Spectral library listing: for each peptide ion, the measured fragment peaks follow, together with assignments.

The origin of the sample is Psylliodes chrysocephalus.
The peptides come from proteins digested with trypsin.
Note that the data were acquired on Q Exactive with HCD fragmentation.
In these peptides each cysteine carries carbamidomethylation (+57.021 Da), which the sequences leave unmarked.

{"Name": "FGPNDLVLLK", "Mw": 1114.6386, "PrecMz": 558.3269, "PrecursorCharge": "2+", "MZ": [83.636, 84.045, 84.081, 86.097, 87.056, 101.072, 102.055, 110.071, 120.081, 120.091, 127.087, 129.102, 130.086, 136.076, 141.102, 143.118, 147.113, 155.081, 159.091, 169.097, 171.112, 173.129, 175.119, 177.102, 185.165, 187.144, 197.128, 199.180, 201.123, 204.136, 205.097, 212.104, 213.160, 215.139, 221.128, 226.117, 227.174, 229.118, 231.170, 234.144, 243.134, 244.165, 246.181, 249.123, 260.197, 269.122, 282.181, 288.202, 300.154, 305.125, 310.212, 314.207, 326.243, 327.129, 328.188, 328.222, 330.164, 344.145, 344.254, 373.279, 384.150, 399.296, 427.290, 433.252, 433.752, 440.211, 442.226, 445.204, 447.771, 456.281, 472.350, 476.277, 484.792, 486.252, 535.812, 539.279, 584.316, 585.318, 585.429, 652.360, 688.383, 697.399, 698.408, 700.465, 717.364, 732.469, 765.438, 768.430, 769.437, 789.428, 814.500, 845.549, 865.486, 866.497, 867.489, 902.526, 903.516, 911.554, 945.479, 968.577], "I": [32, 76, 139, 977, 23, 53, 52, 64, 999, 30, 92, 310, 181, 112, 183, 145, 418, 62, 53, 308, 167, 28, 135, 160, 486, 74, 161, 87, 126, 21, 159, 97, 429, 222, 534, 23, 71, 63, 106, 24, 32, 26, 77, 87, 184, 23, 104, 52, 76, 39, 496, 106, 47, 72, 32, 191, 25, 24, 24, 162, 75, 109, 88, 104, 242, 59, 22, 21, 104, 946, 95, 33, 149, 65, 23, 57, 81, 86, 88, 60, 25, 96, 180, 124, 56, 32, 21, 69, 146, 88, 237, 55, 77, 350, 74, 113, 52, 123, 27, 154], "ion": ["", "", "Imm-K-NH3", "Imm-L/I", "Imm-N", "", "", "", "Imm-F", "", "", "y1-H2O", "y1-NH3", "", "", "", "y1", "", "", "", "", "", "", "a2", "", "", "", "", "", "", "b2", "", "", "", "", "", "", "", "", "", "", "", "", "", "y2", "int. GPN", "", "", "", "", "", "", "int. LVL", "int. PND", "int. DLV", "", "", "", "", "y3", "int. GPND", "", "", "", "", "int. PNDL", "int. NDLV", "", "y8-NH3^2+", "y8^2+", "y4", "y9-NH3^2+", "y9^2+", "", "", "int. PNDLV", "", "", "y5", "", "", "", "", "y6", "", "", "", "", "", "", "y7", "", "", "", "", "", "", "y8", "", "y9"]}
Certainty: very strong, 99%